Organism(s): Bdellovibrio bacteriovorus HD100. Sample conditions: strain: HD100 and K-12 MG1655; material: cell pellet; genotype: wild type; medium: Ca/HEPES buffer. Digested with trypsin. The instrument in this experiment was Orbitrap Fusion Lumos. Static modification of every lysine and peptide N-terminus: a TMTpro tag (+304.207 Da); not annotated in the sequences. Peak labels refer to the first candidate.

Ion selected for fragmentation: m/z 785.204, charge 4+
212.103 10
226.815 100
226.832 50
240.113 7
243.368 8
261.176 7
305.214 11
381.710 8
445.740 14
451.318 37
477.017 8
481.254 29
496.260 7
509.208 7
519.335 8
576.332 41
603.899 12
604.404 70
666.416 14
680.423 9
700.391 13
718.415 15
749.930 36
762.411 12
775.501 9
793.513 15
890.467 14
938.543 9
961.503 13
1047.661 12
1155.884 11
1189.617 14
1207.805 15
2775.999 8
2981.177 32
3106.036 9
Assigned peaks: 451.318 is y1 +K, 1207.805 is y5, 604.404 is y5^2, 576.332 is b3 +DGV, 762.411 is b4 +W, 890.467 is b5 +Q, 961.503 is b6 +A, 1189.617 is b8 +VE, 305.214 is cleaved tag
Interpretation: DGVWQAVEIQSWNIPNIKK
Match probability: 0.90
Other contenders: nothing close
Modified residues: only the fixed ones
Calculated mass: 3136.7855 Da
Intensity explained: 33%
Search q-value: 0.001
Species: Bdellovibrio bacteriovorus
Measured neutral mass: 3136.787 Da
Order not shown by the fragments: D1-V3, V7-E8, I9-I14, P15-K18